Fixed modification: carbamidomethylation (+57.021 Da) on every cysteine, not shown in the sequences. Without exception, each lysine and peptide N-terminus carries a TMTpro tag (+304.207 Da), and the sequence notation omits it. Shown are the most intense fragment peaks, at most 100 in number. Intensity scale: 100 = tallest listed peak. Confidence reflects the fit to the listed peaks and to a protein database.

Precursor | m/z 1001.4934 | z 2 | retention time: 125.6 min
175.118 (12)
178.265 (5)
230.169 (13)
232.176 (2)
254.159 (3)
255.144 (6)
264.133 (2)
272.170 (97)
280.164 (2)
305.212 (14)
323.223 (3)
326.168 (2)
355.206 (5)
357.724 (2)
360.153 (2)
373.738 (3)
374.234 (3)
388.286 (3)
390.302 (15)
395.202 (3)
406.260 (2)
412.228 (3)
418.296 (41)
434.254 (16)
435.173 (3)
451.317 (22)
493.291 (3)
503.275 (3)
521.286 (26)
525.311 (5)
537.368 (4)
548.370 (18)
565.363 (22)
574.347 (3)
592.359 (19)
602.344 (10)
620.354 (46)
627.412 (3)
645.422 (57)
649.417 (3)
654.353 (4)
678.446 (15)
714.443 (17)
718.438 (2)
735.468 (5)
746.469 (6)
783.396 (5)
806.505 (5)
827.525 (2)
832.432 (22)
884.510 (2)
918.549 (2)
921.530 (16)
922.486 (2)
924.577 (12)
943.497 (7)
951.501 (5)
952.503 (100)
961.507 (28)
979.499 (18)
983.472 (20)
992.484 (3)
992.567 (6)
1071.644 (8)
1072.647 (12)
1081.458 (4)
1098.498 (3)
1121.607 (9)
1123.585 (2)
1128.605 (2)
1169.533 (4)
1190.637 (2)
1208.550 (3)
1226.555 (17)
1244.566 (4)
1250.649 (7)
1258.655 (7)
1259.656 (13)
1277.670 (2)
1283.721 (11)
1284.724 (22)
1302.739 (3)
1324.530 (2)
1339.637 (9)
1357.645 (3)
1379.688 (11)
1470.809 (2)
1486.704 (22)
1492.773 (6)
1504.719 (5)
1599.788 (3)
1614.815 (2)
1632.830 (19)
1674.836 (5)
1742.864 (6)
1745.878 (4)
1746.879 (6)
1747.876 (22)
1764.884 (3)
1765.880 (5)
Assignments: y1 +R = 175.118 | y2 +P = 272.170 | y9 = 1081.458 | y12 +GAD = 1324.530 | b1 +I = 418.296 | b2 +F = 565.363 | b3 +L = 678.446 | b4 +G = 735.468 | b5 +A = 806.505 | b6 +D = 921.530 | b7 +A = 992.567 | b8 +E = 1121.607 | b9 +E = 1250.649 | b10 +E = 1379.688 | b11 +I = 1492.773 | y2-H2O = 254.159 | y2-NH3 = 255.144 | y3-H3PO4 = 355.206 | y3-H2O = 435.173 | y4-H3PO4 = 412.228 | y5-H3PO4 = 525.311 | y6-H3PO4 = 654.353 | y7-H3PO4 = 783.396 | y9-H3PO4 = 983.472 | y10-H3PO4 = 1098.498 | y11-H3PO4 = 1169.533 | y12-H3PO4 = 1226.555 | y13-H3PO4 = 1339.637 | y14-H3PO4 = 1486.704 | b13-H3PO4 = 1632.830 | a1 = 390.302 | a2 = 537.368 | parent-H3PO4++ = 952.503 | parent-H2O++ = 992.484 | cleaved tag = 305.212
Assignment: IFLGADAEEEIGT[Phospho]PR
Match confidence: very high
PTMs: phosphorylation on T13 | Formula: C79[13C]7H138N19[15N]2O31P | Precursor mass error: -2.9 ppm | Intensity explained: 48% | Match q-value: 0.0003 | Observed mass: 2000.972 Da | Order not fixed by the main ion series: G12-T13

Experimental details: Recorded for this sample: fraction: 1. The proteins were cleaved with trypsin. Acquired with HCD fragmentation.